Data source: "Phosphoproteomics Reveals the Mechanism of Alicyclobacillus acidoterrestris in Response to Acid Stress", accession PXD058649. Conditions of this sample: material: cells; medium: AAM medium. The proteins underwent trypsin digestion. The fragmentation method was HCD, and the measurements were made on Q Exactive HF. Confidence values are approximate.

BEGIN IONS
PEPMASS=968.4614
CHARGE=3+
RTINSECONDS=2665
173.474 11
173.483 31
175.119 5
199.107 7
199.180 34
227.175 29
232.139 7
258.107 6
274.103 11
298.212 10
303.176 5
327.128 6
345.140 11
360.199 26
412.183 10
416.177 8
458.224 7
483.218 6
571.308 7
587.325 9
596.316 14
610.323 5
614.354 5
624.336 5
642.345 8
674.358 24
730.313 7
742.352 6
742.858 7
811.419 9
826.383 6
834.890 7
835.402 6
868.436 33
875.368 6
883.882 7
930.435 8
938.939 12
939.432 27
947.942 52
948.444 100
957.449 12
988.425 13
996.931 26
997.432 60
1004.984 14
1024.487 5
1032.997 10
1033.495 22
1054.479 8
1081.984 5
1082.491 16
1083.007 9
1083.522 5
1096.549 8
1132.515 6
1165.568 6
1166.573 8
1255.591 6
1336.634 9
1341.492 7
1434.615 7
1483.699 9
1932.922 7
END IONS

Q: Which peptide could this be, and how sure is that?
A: LLASGEAVGLPEGQFGNS[+79.9663]EVGHSNIGAGR (99%)

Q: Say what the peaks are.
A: 948.444 is y19-H3PO4++ iso1; 997.432 is y19++ iso1; 947.942 is y19-H3PO4++; 199.180 is a2; 868.436 is y9; 227.175 is b2; 360.199 is y4; 996.931 is y19++; 674.358 is y7; 1033.495 is y21-H3PO4++ iso1; 988.425 is y19-NH3++; 345.140 is int(ASGE); 274.103 is int(SGE); 1032.997 is y21-H3PO4++; 412.183 is int(PEGQ); 298.212 is b3; 1483.699 is y15-H3PO4; 587.325 is y6; 811.419 is y8; 1166.573 is y12-H3PO4 iso1; 1096.549 is y11; 642.345 is b7; 742.858 is y15-H3PO4++ iso1; 834.890 is y17-H3PO4++; 232.139 is y2; 1434.615 is y14; 571.308 is b6; 883.882 is y17++; 1165.568 is y12-H3PO4; 258.107 is int(GEA); 875.368 is y17-NH3++; 742.352 is y15-H3PO4++; 175.119 is y1; 1081.984 is y21++; 303.176 is y3; 614.354 is a7; 624.336 is b7-H2O

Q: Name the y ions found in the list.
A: y1, y2, y3, y4, y6, y7, y8, y9, y11, y14, y17, y19 and y21.

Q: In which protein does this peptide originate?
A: 2,3-bisphosphoglycerate-independent phosphoglycerate mutase (gpmI, T0D0V9), residues 57 to 85.

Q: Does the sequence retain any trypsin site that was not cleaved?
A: Zero.

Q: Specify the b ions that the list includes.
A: b2, b3, b6 and b7.